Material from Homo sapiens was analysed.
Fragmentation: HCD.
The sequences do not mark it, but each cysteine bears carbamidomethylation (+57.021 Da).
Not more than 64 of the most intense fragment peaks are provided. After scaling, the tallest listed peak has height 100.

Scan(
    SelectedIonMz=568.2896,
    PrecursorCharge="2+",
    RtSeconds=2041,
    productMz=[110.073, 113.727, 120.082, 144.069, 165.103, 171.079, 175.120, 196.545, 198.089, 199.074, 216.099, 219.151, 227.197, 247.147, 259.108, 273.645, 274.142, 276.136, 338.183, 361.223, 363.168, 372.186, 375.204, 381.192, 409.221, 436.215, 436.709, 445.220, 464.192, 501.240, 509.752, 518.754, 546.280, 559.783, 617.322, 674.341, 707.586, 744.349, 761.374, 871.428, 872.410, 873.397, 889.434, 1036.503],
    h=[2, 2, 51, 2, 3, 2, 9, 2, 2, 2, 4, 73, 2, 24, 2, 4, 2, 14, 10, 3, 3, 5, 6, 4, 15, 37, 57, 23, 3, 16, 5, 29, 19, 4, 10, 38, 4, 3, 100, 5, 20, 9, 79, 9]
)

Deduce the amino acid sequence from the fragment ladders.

Taking the precursor at m/z 568.2896 with its charge of 2+, we get a neutral mass of 1134.565 Da.

y series, reading in from the C-terminus, initial value water plus a proton (19.018):
y1 175.120: +156.102 = R
y2 338.183: +163.063 = Y
y3 409.221: +71.038 = A
y4 546.280: +137.059 = H
y5 617.322: +71.042 = A
y6 674.341: +57.019 = G
y7 761.374: +87.033 = S
y8 889.434: +128.060 = Q
y9 1036.503: +147.069 = F
Delta (MH+ - last y): 99.07 = V

b ions in order from the N-terminus, measured from a proton (1.007):
b2 247.147: +246.140 = a gap that could be F + V
b3 375.204: +128.057 = Q

The peptide comes out as VFQSGAHAYR, calculated mass 1134.557 Da.

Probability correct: 0.99
Annotated peaks: 175.120 y1, 338.183 y2, 409.221 y3, 546.280 y4, 617.322 y5, 674.341 y6, 761.374 y7, 381.192 y7²⁺, 889.434 y8, 445.220 y8²⁺, 1036.503 y9, 518.754 y9²⁺, 247.147 b2, 375.204 b3, 744.349 y7-NH3, 372.186 y7-H2O²⁺, 871.428 y8-H2O, 872.410 y8-NH3, 436.215 y8-H2O²⁺, 436.709 y8-NH3²⁺, 509.752 y9-H2O²⁺, 219.151 a2, 559.783 precursor-NH3²⁺, 198.089 int. QS-H2O, 216.099 int. QS, 276.136 int. FQ, 363.168 int. FQS, 110.073 imm. H, 120.082 imm. F